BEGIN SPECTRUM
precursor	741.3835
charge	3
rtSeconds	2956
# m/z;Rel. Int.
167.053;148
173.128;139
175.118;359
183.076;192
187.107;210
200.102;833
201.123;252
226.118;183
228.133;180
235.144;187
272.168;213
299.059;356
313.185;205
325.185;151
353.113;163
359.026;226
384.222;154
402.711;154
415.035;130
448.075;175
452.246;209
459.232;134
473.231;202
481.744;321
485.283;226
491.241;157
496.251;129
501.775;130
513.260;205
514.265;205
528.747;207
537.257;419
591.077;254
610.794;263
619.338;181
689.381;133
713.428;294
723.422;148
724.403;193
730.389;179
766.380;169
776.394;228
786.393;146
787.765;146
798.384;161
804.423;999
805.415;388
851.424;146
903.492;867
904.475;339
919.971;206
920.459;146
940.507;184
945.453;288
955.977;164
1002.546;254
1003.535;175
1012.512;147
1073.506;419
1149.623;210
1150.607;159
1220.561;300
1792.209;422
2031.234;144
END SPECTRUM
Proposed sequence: AQLAHYNFQFVVGQKEQSK
Reliability: 99%
Modifications: none
Elemental formula: C101H152N28O29
Mass error: +0.3 ppm
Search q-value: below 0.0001
Protein: Threonine--tRNA ligase, mitochondrial (TARS2, Q9BW92)
Location: 660-678
Species: Homo sapiens
Observed mass: 2221.129 Da
Order not fixed by the main ion series: A1-Q2, Y6-N7, G13-Q14, E16-K19
Fragment annotation:
183.076 b2-NH3
200.102 b2
313.185 b3
384.222 b4
402.711 y7++
452.246 y8++
473.231 b8++
491.241 y4
501.775 y9++
528.747 b9-NH3++
537.257 b9++
610.794 b10++
619.338 y5
786.393 y7-H2O
798.384 b7
804.423 y7
851.424 y14++
903.492 y8
919.971 y15++
945.453 b8
1002.546 y9
1073.506 b9
1149.623 y10
1220.561 b10

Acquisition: The sample derives from Homo sapiens. Digestion of the proteins employed trypsin. Acquired on Q Exactive HF-X with HCD.